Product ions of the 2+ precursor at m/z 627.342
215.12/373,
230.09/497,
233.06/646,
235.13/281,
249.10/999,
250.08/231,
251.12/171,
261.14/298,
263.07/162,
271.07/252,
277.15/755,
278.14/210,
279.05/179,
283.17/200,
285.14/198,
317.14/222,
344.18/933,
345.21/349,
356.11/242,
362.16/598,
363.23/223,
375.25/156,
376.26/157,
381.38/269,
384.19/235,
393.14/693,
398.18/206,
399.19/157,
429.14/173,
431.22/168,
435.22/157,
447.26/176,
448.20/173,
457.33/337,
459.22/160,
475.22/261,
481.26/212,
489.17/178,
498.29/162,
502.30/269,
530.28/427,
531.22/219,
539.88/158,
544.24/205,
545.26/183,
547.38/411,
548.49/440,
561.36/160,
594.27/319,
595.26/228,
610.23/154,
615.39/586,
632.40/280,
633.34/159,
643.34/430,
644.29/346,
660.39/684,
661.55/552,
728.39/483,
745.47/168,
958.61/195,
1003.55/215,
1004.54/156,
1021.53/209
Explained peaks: [(233.06, "y2 +IT"), (594.27, "y5 +PYT"), (277.15, "b2 +LY"), (376.26, "b3 +V"), (547.38, "b5 +GN"), (660.39, "b6 +L"), (1021.53, "b9 +PYT"), (530.28, "b5-NH3"), (643.34, "b6-NH3"), (1003.55, "b9-H2O"), (249.10, "a2"), (632.40, "a6")]
Peptide call: LYVGNLPYTIT
Estimated probability: 0.99
Alternative assignments: -
Modifications: none
Formula: C60H92N12O17
Cleavages seen: 5 of 10

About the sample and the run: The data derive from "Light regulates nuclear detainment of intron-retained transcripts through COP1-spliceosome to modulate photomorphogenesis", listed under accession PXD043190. The sample originates from Arabidopsis thaliana. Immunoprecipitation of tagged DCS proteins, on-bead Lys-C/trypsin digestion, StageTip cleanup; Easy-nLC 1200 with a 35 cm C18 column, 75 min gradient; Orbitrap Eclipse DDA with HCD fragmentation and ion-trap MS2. The sample: genotype: DCS5 overexpression (YFP tag); treatment: immunoprecipitation bait DCS5 (YFP tag). Proteins were proteolysed with trypsin. Fragmentation technique: HCD. Fragment m/z values are accurate only to about 0.5.